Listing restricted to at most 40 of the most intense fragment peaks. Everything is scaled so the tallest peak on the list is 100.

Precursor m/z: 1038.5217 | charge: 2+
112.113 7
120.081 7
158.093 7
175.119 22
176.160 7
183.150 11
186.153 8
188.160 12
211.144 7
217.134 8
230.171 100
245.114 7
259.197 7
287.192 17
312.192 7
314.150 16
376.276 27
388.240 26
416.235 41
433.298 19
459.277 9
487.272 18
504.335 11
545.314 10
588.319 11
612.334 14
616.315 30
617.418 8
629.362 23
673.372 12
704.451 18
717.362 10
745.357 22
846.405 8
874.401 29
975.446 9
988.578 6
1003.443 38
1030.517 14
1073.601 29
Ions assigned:
| m/z | ion |
|---|---|
| 120.081 | F immonium |
| 158.093 | y(1)-NH3 |
| 175.119 | y(1) |
| 183.150 | internal-LP-CO |
| 211.144 | internal-LP |
| 230.171 | cleaved tag |
| 245.114 | internal-TE[+14.0157] |
| 259.197 | a(1) |
| 287.192 | b(1) |
| 312.192 | internal-PLT |
| 388.240 | a(2) |
| 416.235 | b(2) |
| 459.277 | a(3) |
| 487.272 | b(3) |
| 588.319 | a(4) |
| 612.334 | y(5)-NH3 |
| 616.315 | b(4) |
| 629.362 | y(5) |
| 717.362 | a(5) |
| 745.357 | b(5) |
| 846.405 | a(6) |
| 874.401 | b(6) |
| 975.446 | a(7) |
| 1003.443 | b(7) |
| 1073.601 | y(9) |
Proposed sequence: [+229.1629]-GEAEEEEPFSLPLTE[+14.0157]R
Certainty: high, 85%
PTMs: a TMT 6/10/11-plex tag on the N-terminus and methylation on E15 | Molecular formula: C88[13C]4H143N20[15N]O33 | Monoisotopic mass: 2075.0262 Da | Cleavages seen: 9 of 15 | Organism: Mus musculus | Order taken from the database: P8-L11, P12-E15

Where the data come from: Sample species: Mus musculus. Experimental condition: strain: C57BL/6 background; material: tibialis anterior muscle; health: mixed: healthy and Duchenne muscular dystrophy models; multiplexed genotypes: wild type, mdx, mdx52 (3 mice each); fraction: IEF fraction 18. Digested with trypsin. Acquisition details: instrument Q Exactive, fragmentation HCD.